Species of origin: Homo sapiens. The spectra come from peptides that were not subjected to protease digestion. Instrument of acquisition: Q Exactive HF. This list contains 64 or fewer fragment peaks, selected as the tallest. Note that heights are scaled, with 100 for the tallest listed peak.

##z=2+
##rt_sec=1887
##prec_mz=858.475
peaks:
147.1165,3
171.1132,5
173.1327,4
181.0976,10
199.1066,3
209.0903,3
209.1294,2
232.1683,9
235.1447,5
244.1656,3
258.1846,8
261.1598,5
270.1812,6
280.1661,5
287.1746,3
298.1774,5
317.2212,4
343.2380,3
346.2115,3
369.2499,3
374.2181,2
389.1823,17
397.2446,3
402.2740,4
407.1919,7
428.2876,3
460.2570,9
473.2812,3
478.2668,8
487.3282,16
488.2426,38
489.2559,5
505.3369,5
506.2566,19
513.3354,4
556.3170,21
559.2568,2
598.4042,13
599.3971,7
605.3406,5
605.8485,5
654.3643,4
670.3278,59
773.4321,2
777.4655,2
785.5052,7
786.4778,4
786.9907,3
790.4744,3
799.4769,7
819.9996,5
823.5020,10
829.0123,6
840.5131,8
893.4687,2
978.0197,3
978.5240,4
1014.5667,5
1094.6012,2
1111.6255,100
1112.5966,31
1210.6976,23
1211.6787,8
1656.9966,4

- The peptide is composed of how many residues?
  Residues: 17.

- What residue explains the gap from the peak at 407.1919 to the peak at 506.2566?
  Gap 99.0647: valine (V), residue mass 99.0684.

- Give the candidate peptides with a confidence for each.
  [-17.0265]-QPPTVVPGGDLAKVQRA
P(correct): 0.99

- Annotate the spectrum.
  1111.6255: y11 | 488.2426: b5-H2O | 1210.6976: y12 | 556.3170: y11 2+ | 506.2566: b5 | 389.1823: b4-H2O | 181.0976: a2 | 478.2668: a5 | 407.1919: b4 | 785.5052: y7 | 171.1132: internal PT-CO | 1014.5667: y10 | 605.8485: y12 2+ | 605.3406: b6 | 298.1774: internal PTV | 280.1661: internal PTV-H2O | 397.2446: internal PTVV | 199.1066: internal PT | 473.2812: y4 | 209.0903: b2 | 1094.6012: y11-NH3 | 374.2181: y3

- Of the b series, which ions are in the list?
  b2, b4, b5 and b6.

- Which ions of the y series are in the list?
  y3, y4, y7, y10, y11 and y12.

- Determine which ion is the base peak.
  The ion observed at m/z 1111.6255 is y11. It represents the last 11 residues (PGGDLAKVQRA), charge 1+.

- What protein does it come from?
  Tubulin alpha-1A chain (TUBA1A, Q71U36), residues 358 to 374 (shared; other genes: 6).